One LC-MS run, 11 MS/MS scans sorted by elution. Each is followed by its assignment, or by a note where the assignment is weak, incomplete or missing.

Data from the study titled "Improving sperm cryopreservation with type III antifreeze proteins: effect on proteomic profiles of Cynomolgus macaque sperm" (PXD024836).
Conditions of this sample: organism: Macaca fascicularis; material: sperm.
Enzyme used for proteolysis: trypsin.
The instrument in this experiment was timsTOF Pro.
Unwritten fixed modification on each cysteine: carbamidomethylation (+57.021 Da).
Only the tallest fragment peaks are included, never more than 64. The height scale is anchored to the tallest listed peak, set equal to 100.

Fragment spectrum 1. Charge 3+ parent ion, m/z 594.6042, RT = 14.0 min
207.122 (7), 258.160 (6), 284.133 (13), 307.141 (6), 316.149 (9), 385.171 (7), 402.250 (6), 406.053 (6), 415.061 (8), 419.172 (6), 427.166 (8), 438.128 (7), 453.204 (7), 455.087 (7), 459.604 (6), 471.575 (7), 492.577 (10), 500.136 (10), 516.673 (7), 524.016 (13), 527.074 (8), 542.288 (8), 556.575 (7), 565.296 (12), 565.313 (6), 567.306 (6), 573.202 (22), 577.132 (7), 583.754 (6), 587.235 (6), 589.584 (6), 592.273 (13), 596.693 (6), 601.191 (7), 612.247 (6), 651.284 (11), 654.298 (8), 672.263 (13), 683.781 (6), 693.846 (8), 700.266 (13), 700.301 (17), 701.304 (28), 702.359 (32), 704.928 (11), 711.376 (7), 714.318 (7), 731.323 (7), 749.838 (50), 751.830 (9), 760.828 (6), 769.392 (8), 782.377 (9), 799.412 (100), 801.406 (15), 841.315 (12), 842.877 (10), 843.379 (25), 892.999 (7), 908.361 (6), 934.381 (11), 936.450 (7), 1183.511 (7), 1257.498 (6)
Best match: PWVTDCSHPHYVAGR (confident, 99%)
Modifications: only the fixed ones
Identified fragments:
ion	m/z
b2	284.133
int(VTD)	316.149
y4	402.250
y5	565.313
y10-NH3(2+)	583.754
y10(2+)	592.273
y12(2+)	700.301
y6	702.359
b12-H2O(2+)	731.323
y13(2+)	749.838
y7-NH3	782.377
y7	799.412
y14(2+)	842.877
y10	1183.511

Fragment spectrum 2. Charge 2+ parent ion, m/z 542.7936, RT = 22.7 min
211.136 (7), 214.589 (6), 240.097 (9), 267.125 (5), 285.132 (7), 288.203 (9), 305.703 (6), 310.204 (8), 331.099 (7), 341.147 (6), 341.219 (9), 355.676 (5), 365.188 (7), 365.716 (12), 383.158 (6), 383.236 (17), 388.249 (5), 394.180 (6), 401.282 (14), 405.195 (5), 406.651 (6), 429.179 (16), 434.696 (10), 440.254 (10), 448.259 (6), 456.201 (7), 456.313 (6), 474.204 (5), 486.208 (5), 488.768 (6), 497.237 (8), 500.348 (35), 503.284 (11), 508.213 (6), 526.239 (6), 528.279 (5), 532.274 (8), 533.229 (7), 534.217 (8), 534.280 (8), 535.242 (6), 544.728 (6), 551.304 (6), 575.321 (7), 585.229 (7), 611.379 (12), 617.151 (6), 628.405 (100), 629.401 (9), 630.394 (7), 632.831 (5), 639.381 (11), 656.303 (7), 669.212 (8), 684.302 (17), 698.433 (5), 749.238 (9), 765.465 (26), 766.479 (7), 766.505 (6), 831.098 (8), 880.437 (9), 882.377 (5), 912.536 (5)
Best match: GDFHQVIIR (confident, 99%)
Modifications: none
Identified fragments:
ion	m/z
y2	288.203
int(HQV)	365.188
y6(2+)	383.236
y3	401.282
y7-NH3(2+)	448.259
y4	500.348
prec-NH3(2+)	534.280
b5	585.229
y5-NH3	611.379
y5	628.405
a6	656.303
b6	684.302
y6	765.465
y7	912.536

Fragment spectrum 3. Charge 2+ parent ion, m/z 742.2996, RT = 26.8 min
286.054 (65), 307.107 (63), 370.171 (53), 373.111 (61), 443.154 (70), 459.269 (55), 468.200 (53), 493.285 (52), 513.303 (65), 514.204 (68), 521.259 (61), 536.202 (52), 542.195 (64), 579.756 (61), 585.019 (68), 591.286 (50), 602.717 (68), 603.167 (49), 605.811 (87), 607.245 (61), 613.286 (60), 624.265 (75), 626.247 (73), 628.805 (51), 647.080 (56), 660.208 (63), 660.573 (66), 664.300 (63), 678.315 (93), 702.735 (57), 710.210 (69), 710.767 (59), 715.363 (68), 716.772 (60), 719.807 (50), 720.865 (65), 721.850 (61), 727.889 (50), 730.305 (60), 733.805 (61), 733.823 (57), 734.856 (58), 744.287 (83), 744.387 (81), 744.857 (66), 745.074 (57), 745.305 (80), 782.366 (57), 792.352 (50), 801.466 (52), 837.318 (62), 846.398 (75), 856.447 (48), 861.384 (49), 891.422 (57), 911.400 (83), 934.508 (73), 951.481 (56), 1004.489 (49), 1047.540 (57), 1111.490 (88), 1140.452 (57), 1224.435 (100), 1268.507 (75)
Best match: SQCGCLHPAGSYF (possible, 45%)
Identified fragments:
ion	m/z
prec-NH3(2+)	733.805
y8	891.422
y11	1268.507

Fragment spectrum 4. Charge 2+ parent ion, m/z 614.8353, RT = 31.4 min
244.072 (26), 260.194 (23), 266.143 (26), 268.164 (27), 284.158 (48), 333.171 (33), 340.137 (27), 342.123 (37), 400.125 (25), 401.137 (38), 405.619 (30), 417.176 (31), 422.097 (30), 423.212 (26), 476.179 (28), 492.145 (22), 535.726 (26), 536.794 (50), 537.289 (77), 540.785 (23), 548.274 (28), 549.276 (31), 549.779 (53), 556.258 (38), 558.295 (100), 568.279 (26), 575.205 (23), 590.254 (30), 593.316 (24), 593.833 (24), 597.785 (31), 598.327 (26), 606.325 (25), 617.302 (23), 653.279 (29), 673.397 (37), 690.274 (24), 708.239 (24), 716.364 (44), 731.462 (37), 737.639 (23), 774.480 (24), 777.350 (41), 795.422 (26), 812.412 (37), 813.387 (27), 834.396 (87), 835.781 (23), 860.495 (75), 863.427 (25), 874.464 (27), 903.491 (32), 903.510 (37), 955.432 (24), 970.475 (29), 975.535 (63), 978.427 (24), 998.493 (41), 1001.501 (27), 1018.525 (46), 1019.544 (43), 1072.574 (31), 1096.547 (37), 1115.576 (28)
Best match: IPDETLEK(+43.01)LK (possible, 45%); else (+43.01)-IPDETLEKLK (unlikely, 10%); else IPDETLEKLK(+43.01) (unlikely, 10%)
The peaks do not settle the modification site.
Identified fragments (top candidate):
ion	m/z
y2	260.194
y9-NH3(2+)	549.779
b5	556.258
y9(2+)	558.295
prec-NH3(2+)	606.325
y6	774.480
y7	903.510
y8-NH3	1001.501
y8	1018.525
y9	1115.576

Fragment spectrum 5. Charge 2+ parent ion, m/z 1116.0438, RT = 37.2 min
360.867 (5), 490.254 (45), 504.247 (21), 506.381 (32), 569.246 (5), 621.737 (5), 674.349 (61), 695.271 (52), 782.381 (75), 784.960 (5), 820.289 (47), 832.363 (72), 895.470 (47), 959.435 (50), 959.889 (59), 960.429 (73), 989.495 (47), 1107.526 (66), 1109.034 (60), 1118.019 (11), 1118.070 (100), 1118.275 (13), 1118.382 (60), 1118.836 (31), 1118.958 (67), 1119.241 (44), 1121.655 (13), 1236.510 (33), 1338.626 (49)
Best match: ALKPPCDLSMQSVEVAGSGGAR picked at isotope +1 (probable, 90%)
Modifications: only the fixed ones
Identified fragments:
ion	m/z
y6	504.247
y8	674.349
b7	782.381
b8	895.470
y19(2+)	959.435
y11	989.495

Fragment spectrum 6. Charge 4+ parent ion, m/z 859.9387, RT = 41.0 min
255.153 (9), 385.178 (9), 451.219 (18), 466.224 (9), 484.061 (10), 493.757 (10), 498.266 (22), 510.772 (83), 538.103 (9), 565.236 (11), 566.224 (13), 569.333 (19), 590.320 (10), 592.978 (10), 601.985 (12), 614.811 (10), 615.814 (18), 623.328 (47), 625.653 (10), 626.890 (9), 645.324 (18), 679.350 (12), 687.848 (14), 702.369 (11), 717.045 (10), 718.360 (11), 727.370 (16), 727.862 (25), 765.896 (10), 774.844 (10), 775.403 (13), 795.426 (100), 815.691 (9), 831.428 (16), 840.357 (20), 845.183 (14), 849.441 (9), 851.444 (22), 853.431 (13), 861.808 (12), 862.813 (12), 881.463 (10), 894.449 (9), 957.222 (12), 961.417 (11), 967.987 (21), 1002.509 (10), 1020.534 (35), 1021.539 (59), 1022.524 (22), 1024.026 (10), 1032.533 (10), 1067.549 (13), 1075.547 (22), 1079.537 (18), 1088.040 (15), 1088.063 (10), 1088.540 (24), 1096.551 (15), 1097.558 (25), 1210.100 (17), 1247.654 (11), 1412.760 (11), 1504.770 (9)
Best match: QPCPVTRPPPPPEPK(+43.01)VEIEPQPQPEPTPVR (unlikely, 35%)
Identified fragments:
ion	m/z
y9(2+)	510.772
b5-NH3	565.236
y5	569.333
y11-NH3(2+)	614.811
y11(2+)	623.328
y12(2+)	687.848
b13-H2O(2+)	718.360
b13(2+)	727.370
y7	795.426
y15-H2O(2+)	849.441
y9	1020.534
b19-NH3(2+)	1088.040
b19-NH3(2+) iso1	1088.540
b19(2+)	1096.551

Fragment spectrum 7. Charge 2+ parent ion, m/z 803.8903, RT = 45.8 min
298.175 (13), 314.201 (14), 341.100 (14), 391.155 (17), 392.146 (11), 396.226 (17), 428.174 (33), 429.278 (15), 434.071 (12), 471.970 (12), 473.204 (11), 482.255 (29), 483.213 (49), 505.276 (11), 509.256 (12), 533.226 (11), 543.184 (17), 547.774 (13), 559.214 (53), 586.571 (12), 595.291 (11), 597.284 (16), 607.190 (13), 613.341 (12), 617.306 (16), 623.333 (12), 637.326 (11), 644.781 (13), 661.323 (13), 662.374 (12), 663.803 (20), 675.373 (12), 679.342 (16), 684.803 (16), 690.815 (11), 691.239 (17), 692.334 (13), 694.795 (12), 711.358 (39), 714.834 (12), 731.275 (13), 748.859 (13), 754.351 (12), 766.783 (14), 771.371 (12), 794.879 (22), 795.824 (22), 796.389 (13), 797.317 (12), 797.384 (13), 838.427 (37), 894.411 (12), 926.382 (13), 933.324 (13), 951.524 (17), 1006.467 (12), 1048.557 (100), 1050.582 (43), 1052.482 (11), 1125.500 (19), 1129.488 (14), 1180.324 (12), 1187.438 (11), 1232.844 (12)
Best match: PSENMPIQLDSTFK (probable, 85%)
Modifications: none
Identified fragments:
ion	m/z
b4	428.174
y4	482.255
b5	559.214
y5	597.284
prec-H2O(2+)	794.879
y7	838.427
y9	1048.557
b10	1125.500

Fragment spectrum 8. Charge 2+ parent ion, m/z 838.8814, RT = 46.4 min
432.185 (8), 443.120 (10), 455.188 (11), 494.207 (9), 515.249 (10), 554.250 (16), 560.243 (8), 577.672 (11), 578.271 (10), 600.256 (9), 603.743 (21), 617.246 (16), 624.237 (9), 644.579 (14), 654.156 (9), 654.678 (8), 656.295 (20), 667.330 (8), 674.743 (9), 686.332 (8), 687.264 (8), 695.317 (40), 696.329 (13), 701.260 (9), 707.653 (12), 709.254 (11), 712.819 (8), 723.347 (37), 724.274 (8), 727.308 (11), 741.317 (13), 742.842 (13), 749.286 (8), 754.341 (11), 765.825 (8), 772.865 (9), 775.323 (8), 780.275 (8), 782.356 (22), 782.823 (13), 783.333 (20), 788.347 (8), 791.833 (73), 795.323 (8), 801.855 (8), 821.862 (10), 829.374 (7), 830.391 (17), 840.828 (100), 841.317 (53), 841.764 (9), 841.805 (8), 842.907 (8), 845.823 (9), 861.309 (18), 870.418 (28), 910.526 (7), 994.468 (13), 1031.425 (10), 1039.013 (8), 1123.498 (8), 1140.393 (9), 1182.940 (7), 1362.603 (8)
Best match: NPDQVEADIGNYWR (possible, 60%)
Identified fragments:
ion	m/z
b4	455.188
b5	554.250
y5	695.317
b7	754.341
y13-H2O(2+)	772.865
y8	994.468
y9	1123.498

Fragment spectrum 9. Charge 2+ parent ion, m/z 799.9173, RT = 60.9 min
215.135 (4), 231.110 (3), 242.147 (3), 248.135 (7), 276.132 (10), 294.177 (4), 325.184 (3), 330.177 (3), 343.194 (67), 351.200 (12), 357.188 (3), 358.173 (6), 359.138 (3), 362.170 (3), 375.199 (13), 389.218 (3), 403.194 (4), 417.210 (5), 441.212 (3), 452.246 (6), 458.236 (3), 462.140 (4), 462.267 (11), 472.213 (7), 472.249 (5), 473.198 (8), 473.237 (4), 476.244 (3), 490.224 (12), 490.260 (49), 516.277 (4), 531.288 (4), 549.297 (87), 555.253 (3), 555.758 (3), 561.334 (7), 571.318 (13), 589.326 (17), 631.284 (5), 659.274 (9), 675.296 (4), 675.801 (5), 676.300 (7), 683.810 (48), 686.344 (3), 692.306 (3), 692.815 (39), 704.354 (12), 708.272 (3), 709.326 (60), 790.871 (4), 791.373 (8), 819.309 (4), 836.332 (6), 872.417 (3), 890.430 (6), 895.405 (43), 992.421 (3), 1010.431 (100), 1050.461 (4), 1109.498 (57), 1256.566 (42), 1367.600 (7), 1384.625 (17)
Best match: unassigned

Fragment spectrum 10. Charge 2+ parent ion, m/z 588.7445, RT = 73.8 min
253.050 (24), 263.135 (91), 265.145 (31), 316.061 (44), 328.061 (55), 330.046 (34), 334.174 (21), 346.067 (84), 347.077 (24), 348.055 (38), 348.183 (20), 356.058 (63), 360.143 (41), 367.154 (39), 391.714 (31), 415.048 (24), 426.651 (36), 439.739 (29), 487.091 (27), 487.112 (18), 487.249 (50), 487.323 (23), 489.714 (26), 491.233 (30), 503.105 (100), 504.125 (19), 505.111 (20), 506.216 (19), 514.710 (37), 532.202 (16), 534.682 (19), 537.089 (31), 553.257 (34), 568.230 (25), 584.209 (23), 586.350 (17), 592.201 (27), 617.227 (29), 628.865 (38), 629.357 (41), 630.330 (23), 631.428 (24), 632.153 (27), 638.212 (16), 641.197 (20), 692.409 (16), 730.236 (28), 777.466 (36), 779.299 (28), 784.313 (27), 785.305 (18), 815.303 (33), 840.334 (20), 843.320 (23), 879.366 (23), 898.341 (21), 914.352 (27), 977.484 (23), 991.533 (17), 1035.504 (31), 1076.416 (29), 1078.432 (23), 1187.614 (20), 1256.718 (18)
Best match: RPCCPGDAFP (unlikely, 25%)
Identified fragments:
ion	m/z
y2	263.135
y3	334.174
y5	506.216
b7	843.320
b8	914.352

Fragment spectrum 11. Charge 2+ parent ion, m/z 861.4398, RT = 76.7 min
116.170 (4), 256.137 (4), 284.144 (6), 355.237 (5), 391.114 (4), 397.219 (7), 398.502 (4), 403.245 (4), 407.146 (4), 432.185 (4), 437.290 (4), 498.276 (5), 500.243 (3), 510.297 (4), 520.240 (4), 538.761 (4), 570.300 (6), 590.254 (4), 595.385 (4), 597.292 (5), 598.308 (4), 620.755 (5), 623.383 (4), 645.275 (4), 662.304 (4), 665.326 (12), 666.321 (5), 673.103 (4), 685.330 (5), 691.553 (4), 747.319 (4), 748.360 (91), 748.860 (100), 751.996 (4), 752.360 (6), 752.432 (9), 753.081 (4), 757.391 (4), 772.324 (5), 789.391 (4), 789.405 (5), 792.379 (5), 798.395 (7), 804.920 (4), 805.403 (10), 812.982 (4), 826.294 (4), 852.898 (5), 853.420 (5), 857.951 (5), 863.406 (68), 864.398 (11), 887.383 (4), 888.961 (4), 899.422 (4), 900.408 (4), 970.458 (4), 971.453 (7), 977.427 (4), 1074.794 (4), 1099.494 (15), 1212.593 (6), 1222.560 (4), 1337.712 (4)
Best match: LLPWLEASFTAASMGK (probable, 90%)
Modifications: none
Identified fragments:
ion	m/z
int(LPW)	397.219
int(WLEA)	500.243
b4	510.297
b5	623.383
y7	665.326
y14(2+)	748.360
y14(2+) iso1	748.860
b6	752.432
y15(2+)	804.920
y9	899.422
y10	970.458
y11	1099.494
y12	1212.593